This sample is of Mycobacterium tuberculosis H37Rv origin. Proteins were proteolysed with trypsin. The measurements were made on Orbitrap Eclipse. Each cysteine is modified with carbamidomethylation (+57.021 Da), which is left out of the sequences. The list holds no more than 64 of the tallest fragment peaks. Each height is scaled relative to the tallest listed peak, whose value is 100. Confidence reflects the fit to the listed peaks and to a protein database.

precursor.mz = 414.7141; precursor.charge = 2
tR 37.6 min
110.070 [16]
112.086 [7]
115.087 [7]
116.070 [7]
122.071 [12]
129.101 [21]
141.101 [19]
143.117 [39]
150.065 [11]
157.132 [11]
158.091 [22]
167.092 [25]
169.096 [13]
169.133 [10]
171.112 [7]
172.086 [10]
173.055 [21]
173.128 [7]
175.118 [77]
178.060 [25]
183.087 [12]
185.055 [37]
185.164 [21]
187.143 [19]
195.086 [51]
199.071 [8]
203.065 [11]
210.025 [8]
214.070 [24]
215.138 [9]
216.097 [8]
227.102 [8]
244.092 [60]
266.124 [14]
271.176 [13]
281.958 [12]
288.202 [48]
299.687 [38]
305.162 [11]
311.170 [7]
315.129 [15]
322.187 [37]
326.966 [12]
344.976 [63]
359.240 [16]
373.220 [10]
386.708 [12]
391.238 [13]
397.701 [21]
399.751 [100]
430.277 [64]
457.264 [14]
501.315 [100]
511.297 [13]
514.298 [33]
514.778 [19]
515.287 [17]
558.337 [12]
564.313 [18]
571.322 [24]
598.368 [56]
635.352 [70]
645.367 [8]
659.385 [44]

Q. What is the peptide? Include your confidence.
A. DDPAAAIR (prob. 0.99)

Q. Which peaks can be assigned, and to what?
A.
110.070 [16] ?
112.086 [7] imm R-NH3
115.087 [7] ?
116.070 [7] ?
122.071 [12] ?
129.101 [21] ?
141.101 [19] ?
143.117 [39] ?
150.065 [11] ?
157.132 [11] ?
158.091 [22] y1-NH3
167.092 [25] ?
169.096 [13] ?
169.133 [10] ?
171.112 [7] ?
172.086 [10] ?
173.055 [21] ?
173.128 [7] ?
175.118 [77] y1
178.060 [25] ?
183.087 [12] ?
185.055 [37] ?
185.164 [21] ?
187.143 [19] ?
195.086 [51] ?
199.071 [8] ?
203.065 [11] a2
210.025 [8] ?
214.070 [24] ?
215.138 [9] ?
216.097 [8] ?
227.102 [8] ?
244.092 [60] ?
266.124 [14] ?
271.176 [13] y2-NH3
281.958 [12] ?
288.202 [48] y2
299.687 [38] y6^2+
305.162 [11] ?
311.170 [7] int(PAAA)
315.129 [15] ?
322.187 [37] ?
326.966 [12] ?
344.976 [63] ?
359.240 [16] y3
373.220 [10] ?
386.708 [12] ?
391.238 [13] ?
397.701 [21] ?
399.751 [100] ?
430.277 [64] y4
457.264 [14] ?
501.315 [100] y5
511.297 [13] ?
514.298 [33] ?
514.778 [19] ?
515.287 [17] ?
558.337 [12] ?
564.313 [18] ?
571.322 [24] ?
598.368 [56] y6
635.352 [70] ?
645.367 [8] ?
659.385 [44] ?

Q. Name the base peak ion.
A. The peak at m/z 501.315 comes from y5, that is, the last 5 residues (AAAIR), charge 1+.

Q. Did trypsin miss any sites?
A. No, none.